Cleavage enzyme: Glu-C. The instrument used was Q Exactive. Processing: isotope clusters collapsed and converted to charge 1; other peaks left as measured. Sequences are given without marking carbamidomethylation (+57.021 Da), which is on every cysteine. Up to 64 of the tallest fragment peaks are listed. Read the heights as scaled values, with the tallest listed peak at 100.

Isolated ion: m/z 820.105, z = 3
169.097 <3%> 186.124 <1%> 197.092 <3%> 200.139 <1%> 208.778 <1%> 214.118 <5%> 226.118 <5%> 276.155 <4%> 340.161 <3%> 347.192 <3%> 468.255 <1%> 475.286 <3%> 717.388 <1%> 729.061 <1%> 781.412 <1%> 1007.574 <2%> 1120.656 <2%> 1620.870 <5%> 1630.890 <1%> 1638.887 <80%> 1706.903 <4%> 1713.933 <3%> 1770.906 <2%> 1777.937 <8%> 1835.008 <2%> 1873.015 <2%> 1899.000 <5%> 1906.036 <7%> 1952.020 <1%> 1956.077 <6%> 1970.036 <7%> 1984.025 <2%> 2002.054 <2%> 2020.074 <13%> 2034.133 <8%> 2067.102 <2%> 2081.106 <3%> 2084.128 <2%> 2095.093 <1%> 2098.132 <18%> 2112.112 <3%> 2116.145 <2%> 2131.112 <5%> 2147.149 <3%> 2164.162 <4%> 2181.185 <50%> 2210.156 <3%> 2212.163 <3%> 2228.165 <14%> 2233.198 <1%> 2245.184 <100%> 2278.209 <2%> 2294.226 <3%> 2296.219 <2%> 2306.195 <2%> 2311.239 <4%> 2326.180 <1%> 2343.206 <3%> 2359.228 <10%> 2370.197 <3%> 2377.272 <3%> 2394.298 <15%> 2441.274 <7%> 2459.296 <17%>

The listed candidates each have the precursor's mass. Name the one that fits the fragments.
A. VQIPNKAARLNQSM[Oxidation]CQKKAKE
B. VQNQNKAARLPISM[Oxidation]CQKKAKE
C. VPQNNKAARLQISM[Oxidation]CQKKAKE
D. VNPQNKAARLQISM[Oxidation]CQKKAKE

Pick D, VNPQNKAARLQISM[Oxidation]CQKKAKE.

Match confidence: 0.99
Fragment assignments: 276.155 = y2, 347.192 = y3, 475.286 = y4, 1706.903 = y14, 1777.937 = y15, 1906.036 = y16, 2020.074 = y17, 2245.184 = y19, 2359.228 = y20, 214.118 = b2, 1984.025 = b17, 2112.112 = b18, 2311.239 = b20, 1713.933 = y15-64, 1956.077 = y17-64, 2002.054 = y17-18, 2131.112 = y18-17, 2181.185 = y19-64, 2228.165 = y19-17, 197.092 = b2-17, 2095.093 = b18-17, 2294.226 = b20-17, 186.124 = a2, 2084.128 = a18, 200.139 = int KA, 226.118 = int PQ, 340.161 = int NPQ, 468.255 = int PQNK